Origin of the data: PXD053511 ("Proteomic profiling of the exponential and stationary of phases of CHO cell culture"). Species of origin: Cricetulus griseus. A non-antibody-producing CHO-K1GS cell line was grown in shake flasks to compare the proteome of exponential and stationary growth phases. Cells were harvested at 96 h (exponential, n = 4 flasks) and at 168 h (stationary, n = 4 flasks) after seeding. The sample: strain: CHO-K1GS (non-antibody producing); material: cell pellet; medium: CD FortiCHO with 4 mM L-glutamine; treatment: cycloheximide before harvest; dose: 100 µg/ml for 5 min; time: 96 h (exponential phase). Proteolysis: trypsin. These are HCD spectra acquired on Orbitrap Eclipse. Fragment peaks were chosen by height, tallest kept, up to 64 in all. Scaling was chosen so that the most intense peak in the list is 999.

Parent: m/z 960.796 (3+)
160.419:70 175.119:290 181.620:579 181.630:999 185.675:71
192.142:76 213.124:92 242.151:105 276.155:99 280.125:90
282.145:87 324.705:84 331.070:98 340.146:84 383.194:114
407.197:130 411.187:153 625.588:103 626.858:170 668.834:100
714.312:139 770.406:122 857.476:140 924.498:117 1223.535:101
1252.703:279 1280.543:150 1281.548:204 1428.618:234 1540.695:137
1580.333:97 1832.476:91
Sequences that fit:
1) [+42.0106]-AVSTQQLAEELQIFGLDC[+57.0215]EDALMEK [90%]
Elemental formula: C123H198N30O45S2 | Theoretical neutral mass: 2879.3569 Da | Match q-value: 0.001 | Species: Cricetulus griseus | Measured neutral mass: 2879.366 Da | Order not shown by the fragments: A1-V2, S3-L7, A8-Q12, L16-L22, E24-K25
Fragment annotation:
213.124 b2
276.155 y2
282.145 b3-H2O
383.194 b4-H2O
407.197 y3
714.312 y12^2
770.406 b7
1223.535 y10
1280.543 y11
1281.548 y11 iso1
1540.695 y13